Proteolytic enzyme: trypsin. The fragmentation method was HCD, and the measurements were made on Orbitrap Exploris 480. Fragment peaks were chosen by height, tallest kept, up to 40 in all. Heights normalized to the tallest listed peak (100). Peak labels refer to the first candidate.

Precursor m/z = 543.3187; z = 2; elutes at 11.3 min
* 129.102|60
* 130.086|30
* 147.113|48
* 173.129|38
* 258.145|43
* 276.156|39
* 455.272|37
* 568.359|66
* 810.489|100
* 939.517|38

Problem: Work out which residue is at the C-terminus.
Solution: K, lysine.

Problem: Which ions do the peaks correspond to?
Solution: 147.11 -> y1 +K, 276.16 -> y2 +E, 455.27 -> b4, 568.36 -> b5 +I, 810.49 -> b7 +LE, 939.52 -> b8 +E, 129.10 -> y1-H2O, 130.09 -> y1-NH3, 258.15 -> y2-H2O

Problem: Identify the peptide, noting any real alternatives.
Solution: RVAQILEEK
Estimated confidence: 0.99